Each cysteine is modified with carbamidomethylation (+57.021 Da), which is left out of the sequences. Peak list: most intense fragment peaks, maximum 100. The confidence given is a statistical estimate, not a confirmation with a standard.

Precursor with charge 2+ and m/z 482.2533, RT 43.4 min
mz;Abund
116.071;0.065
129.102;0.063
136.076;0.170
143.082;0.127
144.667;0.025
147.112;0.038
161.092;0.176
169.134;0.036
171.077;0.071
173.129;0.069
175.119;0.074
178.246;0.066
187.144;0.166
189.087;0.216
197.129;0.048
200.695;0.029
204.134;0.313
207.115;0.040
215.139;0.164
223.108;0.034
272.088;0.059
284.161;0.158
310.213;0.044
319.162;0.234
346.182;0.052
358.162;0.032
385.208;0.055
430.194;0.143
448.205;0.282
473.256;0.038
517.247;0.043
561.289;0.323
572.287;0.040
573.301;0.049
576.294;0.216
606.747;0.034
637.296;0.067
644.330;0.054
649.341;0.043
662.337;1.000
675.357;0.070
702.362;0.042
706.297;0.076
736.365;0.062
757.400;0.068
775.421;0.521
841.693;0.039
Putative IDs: {"STITIEDGK": "near certain, 99%"}
Molecular formula: C40H70N10O17 | Calculated monoisotopic mass: 962.4920 Da | Backbone bonds with an ion: 7 of 8 | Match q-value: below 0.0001 | Protein match: Fatty acid-binding protein homolog 5 (lbp-5, O01814) | Measured neutral mass: 962.492 Da
Fragment ions:
* 662.34 = y6
* 775.42 = y7
* 561.29 = y5
* 204.13 = y2
* 448.21 = y4
* 319.16 = y3
* 189.09 = b2
* 161.09 = a2
* 187.14 = internal-TI-CO
* 215.14 = internal-TI
* 284.16 = b3-H2O
* 430.19 = y4-H2O
* 171.08 = b2-H2O
* 129.10 = y1-H2O
* 385.21 = b4-H2O
* 644.33 = y6-H2O
* 197.13 = internal-TI-H2O
* 147.11 = y1
* 358.16 = internal-IED

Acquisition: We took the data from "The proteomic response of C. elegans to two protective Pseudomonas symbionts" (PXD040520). The sample material stems from Caenorhabditis elegans. Experimental condition: material: whole body; genotype: wild type; treatment: Escherichia coli OP50 (control); time: 12 h post L4 (young adult); medium: peptone-free medium plates. enzyme=trypsin. The peptide ions were fragmented by HCD; the mass spectrometer was Orbitrap Fusion Lumos.